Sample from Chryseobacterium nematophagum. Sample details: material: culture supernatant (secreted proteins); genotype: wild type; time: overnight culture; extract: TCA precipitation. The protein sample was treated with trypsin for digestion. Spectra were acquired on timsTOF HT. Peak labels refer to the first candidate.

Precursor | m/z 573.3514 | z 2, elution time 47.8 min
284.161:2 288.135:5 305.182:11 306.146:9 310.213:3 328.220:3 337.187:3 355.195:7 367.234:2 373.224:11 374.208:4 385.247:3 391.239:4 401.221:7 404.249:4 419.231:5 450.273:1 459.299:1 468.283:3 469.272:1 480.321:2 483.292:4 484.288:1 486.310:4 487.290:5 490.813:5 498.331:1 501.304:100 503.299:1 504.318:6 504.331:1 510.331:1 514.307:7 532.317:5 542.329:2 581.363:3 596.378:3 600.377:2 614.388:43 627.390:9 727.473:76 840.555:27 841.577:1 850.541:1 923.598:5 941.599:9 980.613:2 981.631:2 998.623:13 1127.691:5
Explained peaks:
305.182 y3+ +SAK
404.249 y4+ +V
501.304 y5+ +P
614.388 y6+ +I
727.473 y7+ +L
840.555 y8+ +L
941.599 y9+ +T
998.623 y10+ +G
306.146 b3+ +FGT
419.231 b4+ +L
532.317 b5+ +L
483.292 y5-H2O+
596.378 y6-H2O+
923.598 y9-H2O+
980.613 y10-H2O+
490.813 y10-H2O++
288.135 b3-H2O+
401.221 b4-H2O+
514.307 b5-H2O+
627.390 b6-H2O+
504.318 a5+
284.161 int(PVS)
310.213 int(IPV)
355.195 int(PVSA)
385.247 int(GTLL)
Peptide matches:
* FGTLLIPVSAK - 0.99
Modified residues: none
Chemical formula: C55H92N12O14
Calculated monoisotopic mass: 1144.6856 Da
Precursor error: +2.3 ppm
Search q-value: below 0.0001
Measured neutral mass: 1144.688 Da
Order taken from the database: S9-K11